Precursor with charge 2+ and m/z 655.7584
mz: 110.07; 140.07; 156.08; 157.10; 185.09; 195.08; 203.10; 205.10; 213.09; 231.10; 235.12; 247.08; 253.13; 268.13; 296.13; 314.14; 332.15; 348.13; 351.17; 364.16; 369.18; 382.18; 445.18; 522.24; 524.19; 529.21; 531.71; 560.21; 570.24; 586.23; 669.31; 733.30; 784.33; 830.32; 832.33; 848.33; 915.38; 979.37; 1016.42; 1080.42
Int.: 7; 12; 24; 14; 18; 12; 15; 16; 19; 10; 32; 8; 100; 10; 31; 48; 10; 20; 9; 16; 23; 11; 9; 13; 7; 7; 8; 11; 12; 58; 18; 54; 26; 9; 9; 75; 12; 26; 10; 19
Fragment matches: 110.07 (imm H) | 156.08 (y1) | 203.10 (a2) | 213.09 (b2-18) | 231.10 (b2) | 235.12 (y2-18) | 247.08 (MD internal) | 253.13 (y2) | 314.14 (b3-18) | 332.15 (b3) | 348.13 (TMD internal) | 364.16 (y3-18) | 382.18 (y3) | 445.18 (b4-18) | 522.24 (y5-64) | 529.21 (y4) | 531.71 (y9-18(2+)) | 560.21 (b5-18) | 586.23 (y5) | 669.31 (y6-64) | 733.30 (y6) | 784.33 (y7-64) | 830.32 (y7-18) | 848.33 (y7) | 915.38 (y8-64) | 979.37 (y8) | 1016.42 (y9-64) | 1080.42 (y9)
Possible peptides: {"ETTMDFGM(+15.99)EPH": 0.99}
Modifications: oxidation on M8 | Formula: C54H79N13O21S2 | Theoretical neutral mass: 1309.4955 Da | Share of listed intensity explained: 80% | Backbone bonds with an ion: 9 of 10 | From protein: SLAM family member 8 (SLAMF8, Q9P0V8) | Residues: 167-177 | Protein's organism: Homo sapiens | Order taken from the database: E1-T2

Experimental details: The sample under study is from Homo sapiens. Fragmented using HCD.